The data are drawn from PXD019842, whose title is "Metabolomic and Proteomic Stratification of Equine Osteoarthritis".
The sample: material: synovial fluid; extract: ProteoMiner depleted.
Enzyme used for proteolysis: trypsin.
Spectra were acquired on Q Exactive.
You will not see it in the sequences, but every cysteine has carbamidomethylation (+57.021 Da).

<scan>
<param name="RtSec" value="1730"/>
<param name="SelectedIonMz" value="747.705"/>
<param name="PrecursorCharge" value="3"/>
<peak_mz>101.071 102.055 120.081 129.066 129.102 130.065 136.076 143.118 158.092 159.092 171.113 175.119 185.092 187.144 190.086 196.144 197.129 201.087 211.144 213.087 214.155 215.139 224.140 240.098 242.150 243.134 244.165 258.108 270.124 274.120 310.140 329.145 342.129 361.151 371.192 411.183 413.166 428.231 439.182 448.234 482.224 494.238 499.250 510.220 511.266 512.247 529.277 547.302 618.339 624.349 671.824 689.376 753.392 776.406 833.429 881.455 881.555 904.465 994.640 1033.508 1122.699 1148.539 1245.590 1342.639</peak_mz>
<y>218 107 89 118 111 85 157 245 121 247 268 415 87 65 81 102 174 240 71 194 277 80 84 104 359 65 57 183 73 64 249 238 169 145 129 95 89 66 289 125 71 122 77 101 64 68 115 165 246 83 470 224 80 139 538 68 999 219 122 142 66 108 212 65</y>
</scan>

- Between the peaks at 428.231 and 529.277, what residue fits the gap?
  A residue mass of 101.048, that of threonine (T), matches the observed gap of 101.046.

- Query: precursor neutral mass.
  2240.093 Da = 3 × (m/z − 1.00728).

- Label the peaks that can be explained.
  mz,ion
101.071,a(1)
102.055,imm. E
129.066,internal AG
158.092,y(1)-NH3
159.092,imm. W
175.119,y(1)
185.092,internal PD-CO
187.144,internal TL-CO
197.129,internal TL-H2O
201.087,internal EA
213.087,internal PD
214.155,a(2)
215.139,internal TL
224.140,b(2)-H2O
240.098,internal EQ-H2O
242.150,b(2)
243.134,internal LE
258.108,internal EQ
274.120,internal CL
310.140,internal PPD
342.129,internal PDE
413.166,internal PDEA
428.231,b(3)
439.182,internal PPDE
448.234,y(3)
510.220,internal PPDEA
511.266,b(4)-H2O
512.247,b(4)-NH3
529.277,b(4)
547.302,y(4)
618.339,y(5)
624.349,b(5)-H2O
671.824,y(13)(2+)
689.376,y(6)
753.392,b(6)-H2O
776.406,y(7)
833.429,y(8)
881.455,b(7)-H2O
904.465,y(9)
1033.508,y(10)
1148.539,y(11)
1245.590,y(12)
1342.639,y(13)

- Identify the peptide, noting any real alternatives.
  1) QIWTLEQPPDEAGSAAVCLR (99%)
Further peaks fit a co-eluting peptide: AVAEQIPLLVQGVR, 2+, precursor 746.95. Ions: b(2) 171.113, b(4) 371.192, b(5) 499.250, y(8) 881.555, y(9) 994.640, y(10) 1122.699